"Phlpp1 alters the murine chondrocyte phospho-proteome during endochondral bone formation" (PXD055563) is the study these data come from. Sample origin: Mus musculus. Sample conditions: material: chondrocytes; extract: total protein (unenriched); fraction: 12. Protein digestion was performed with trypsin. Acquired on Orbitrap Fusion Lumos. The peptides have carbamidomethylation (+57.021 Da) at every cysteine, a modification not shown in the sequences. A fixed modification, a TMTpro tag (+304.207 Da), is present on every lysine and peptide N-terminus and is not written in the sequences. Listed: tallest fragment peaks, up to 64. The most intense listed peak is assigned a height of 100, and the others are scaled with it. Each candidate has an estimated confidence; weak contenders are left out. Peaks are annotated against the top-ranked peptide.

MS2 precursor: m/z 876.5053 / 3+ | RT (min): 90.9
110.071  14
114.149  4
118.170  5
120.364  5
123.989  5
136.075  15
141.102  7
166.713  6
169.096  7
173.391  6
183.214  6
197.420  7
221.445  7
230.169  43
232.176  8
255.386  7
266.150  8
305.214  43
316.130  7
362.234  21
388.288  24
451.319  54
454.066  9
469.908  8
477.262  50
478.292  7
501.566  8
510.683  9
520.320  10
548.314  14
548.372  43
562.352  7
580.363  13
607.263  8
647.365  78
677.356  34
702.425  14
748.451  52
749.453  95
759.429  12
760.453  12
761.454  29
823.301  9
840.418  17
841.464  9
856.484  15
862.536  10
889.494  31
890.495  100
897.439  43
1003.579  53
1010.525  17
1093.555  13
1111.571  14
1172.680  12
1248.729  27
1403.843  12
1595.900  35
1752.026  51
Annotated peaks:
136.075 → imm. Y
305.214 → cleaved tag
362.234 → b1
451.319 → y1
520.320 → a2
548.314 → b2
548.372 → y2
677.356 → b3
702.425 → y7++
759.429 → int PDNK
840.418 → b4
856.484 → int PPDNK
897.439 → b5
1010.525 → b6
1093.555 → b7-H2O
1111.571 → b7
1403.843 → y7
Assignment: GWEYGITIPPDNKPK
Probability correct: 0.99
Next best: none found
Modified residues: only the fixed ones
Molecular formula: C104[13C]21H194N22[15N]6O32
Calculated monoisotopic mass: 2626.4941 Da
Error: +0.0 ppm
Backbone bonds with an ion: 10 of 14
Source protein: Myoferlin (Myof, Q69ZN7)
Position in protein: 979-993
Neutral mass: 2626.494 Da
Stretches of unproven order: P9-K13